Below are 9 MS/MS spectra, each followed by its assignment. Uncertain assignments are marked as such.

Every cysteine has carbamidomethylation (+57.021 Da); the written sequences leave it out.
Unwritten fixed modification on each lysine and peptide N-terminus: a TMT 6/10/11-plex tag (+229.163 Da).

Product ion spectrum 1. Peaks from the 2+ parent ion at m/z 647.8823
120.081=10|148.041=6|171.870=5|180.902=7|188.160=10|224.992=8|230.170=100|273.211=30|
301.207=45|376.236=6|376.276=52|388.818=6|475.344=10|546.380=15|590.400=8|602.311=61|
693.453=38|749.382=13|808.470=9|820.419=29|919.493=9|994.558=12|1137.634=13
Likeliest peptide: AWDFAVK, 0.99
Precursor mass error: +1.0 ppm | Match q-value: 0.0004 | Taxon: Homo sapiens
Explained peaks: 120.08 -> imm(F); 230.17 -> whole tag; 273.21 -> a1; 301.21 -> b1; 376.28 -> y1; 475.34 -> y2; 546.38 -> y3; 602.31 -> b3; 693.45 -> y4; 749.38 -> b4; 808.47 -> y5; 820.42 -> b5; 919.49 -> b6; 994.56 -> y6

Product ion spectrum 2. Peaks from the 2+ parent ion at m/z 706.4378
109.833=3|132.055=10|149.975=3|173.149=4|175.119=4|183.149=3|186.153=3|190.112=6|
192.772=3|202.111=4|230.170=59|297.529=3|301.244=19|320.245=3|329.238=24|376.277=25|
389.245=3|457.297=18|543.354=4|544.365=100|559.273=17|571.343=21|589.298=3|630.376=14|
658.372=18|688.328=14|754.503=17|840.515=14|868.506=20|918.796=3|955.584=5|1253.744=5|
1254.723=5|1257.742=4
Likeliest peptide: VQNSPIPAK, 0.99
Precursor mass error: +0.7 ppm | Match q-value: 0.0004 | Taxon: Homo sapiens
Explained peaks: 230.17 -> whole tag; 301.24 -> a1; 329.24 -> b1; 376.28 -> y1; 457.30 -> b2; 544.37 -> y3; 571.34 -> b3; 630.38 -> a4; 658.37 -> b4; 754.50 -> y5; 840.52 -> a6; 868.51 -> b6; 955.58 -> y7

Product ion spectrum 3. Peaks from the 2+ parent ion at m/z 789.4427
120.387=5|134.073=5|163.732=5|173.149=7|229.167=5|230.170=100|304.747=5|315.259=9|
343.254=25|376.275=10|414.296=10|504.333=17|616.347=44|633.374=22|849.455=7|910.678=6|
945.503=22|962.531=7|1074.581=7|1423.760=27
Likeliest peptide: LASDITDEQK, 0.99
Precursor mass error: -0.3 ppm | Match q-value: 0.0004 | Taxon: Homo sapiens
Explained peaks: 230.17 -> whole tag; 315.26 -> a1; 343.25 -> b1; 376.28 -> y1; 414.30 -> b2; 504.33 -> y2; 616.35 -> b4; 633.37 -> y3; 849.46 -> y5; 945.50 -> b7; 962.53 -> y6

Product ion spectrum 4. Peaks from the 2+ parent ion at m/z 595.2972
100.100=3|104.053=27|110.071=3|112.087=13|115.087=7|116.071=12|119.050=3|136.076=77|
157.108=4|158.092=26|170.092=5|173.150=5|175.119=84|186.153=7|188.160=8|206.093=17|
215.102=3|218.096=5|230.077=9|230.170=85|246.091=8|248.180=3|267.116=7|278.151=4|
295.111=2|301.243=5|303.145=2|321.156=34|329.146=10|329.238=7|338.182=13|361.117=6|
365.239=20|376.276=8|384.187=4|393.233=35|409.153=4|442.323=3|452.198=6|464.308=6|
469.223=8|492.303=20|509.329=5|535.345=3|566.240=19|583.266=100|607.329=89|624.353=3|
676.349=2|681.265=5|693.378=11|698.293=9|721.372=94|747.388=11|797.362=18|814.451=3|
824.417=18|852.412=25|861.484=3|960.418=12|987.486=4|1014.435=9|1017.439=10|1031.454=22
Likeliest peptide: YVDNMYR, 0.99
Precursor mass error: -0.2 ppm | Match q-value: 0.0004 | Taxon: Homo sapiens
Explained peaks: 104.05 -> imm(M); 112.09 -> imm(R-NH3); 136.08 -> imm(Y); 157.11 -> y1-H2O; 158.09 -> y1-NH3; 175.12 -> y1; 215.10 -> internal-VD; 218.10 -> internal-NM-CO; 230.08 -> internal-DN; 230.17 -> whole tag; 246.09 -> internal-NM; 267.12 -> internal-MY-CO; 295.11 -> internal-MY; 321.16 -> y2-NH3; 329.15 -> internal-VDN; 338.18 -> y2; 361.12 -> internal-DNM; 365.24 -> a1; 393.23 -> b1; 409.15 -> internal-NMY; 452.20 -> y3-NH3; 464.31 -> a2; 469.22 -> y3; 492.30 -> b2; 566.24 -> y4-NH3; 583.27 -> y4; 607.33 -> b3; 681.27 -> y5-NH3; 693.38 -> a4; 698.29 -> y5; 721.37 -> b4; 797.36 -> y6; 824.42 -> a5; 852.41 -> b5

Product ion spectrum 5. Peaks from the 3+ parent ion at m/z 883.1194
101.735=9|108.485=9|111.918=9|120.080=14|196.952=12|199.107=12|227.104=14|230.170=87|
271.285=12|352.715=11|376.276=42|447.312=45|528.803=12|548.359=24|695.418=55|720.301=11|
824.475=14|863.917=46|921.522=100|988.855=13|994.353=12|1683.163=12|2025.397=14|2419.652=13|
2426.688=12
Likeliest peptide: PATGRPEDTFYFDPEFTAK, 0.90
Precursor mass error: -0.3 ppm | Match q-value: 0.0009 | Taxon: Homo sapiens
Explained peaks: 120.08 -> imm(F); 199.11 -> internal-PE-CO; 227.10 -> internal-PE; 230.17 -> whole tag; 376.28 -> y1; 447.31 -> y2; 548.36 -> y3; 824.48 -> y5; 863.92 -> b13 2+; 921.52 -> y6

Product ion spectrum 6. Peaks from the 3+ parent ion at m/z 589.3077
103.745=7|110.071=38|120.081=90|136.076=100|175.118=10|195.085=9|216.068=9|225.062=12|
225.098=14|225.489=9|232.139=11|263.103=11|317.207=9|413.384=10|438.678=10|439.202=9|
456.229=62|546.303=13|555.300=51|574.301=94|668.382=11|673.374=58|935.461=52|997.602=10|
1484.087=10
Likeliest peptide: SAGEVFDYLVSHGR, 0.99
Precursor mass error: +0.8 ppm | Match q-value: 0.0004 | Taxon: Homo sapiens
Explained peaks: 110.07 -> imm(H); 120.08 -> imm(F); 136.08 -> imm(Y); 175.12 -> y1; 225.10 -> internal-SH; 232.14 -> y2; 263.10 -> internal-FD; 439.20 -> y4-NH3; 456.23 -> y4; 546.30 -> a4; 555.30 -> y5; 574.30 -> b4; 668.38 -> y6; 673.37 -> b5; 935.46 -> b7

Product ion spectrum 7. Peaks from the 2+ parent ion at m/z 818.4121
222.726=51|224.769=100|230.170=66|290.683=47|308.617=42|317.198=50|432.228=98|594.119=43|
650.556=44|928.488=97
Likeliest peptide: SDFEPQGLSEAAR, 0.60; or something unlisted, 0.40
Explained peaks: 230.17 -> whole tag; 317.20 -> b1; 432.23 -> b2; 928.49 -> y9

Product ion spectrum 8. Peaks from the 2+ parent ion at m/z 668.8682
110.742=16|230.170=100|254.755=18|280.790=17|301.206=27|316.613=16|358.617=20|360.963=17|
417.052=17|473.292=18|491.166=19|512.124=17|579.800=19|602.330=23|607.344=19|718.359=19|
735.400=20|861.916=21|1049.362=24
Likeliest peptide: ATAEQACK, 0.98
Precursor mass error: -0.3 ppm | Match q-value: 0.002 | Taxon: Homo sapiens
Explained peaks: 230.17 -> whole tag; 301.21 -> b1; 473.29 -> b3; 602.33 -> b4; 607.34 -> y3; 735.40 -> y4

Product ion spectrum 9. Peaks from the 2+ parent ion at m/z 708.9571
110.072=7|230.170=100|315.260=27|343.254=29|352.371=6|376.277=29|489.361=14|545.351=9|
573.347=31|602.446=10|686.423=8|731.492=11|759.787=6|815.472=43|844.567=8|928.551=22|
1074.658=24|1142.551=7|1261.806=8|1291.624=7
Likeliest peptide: LTEIEILK, 0.99
Precursor mass error: -0.6 ppm | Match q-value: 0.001 | Taxon: Homo sapiens
Explained peaks: 230.17 -> whole tag; 315.26 -> a1; 343.25 -> b1; 376.28 -> y1; 489.36 -> y2; 545.35 -> a3; 573.35 -> b3; 602.45 -> y3; 686.42 -> b4; 731.49 -> y4; 815.47 -> b5; 844.57 -> y5; 928.55 -> b6; 1074.66 -> y7

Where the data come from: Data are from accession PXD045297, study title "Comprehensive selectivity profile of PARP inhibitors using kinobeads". Sampled organism(s): Homo sapiens. Kinobeads competition pull-down with PARP inhibitors (olaparib, talazoparib, niraparib) in a lysate mix of human cell lines and placenta, in a 9-point dose-response with TMT quantification. The aim is to find kinase off-targets of each inhibitor. Protein digestion was performed with trypsin.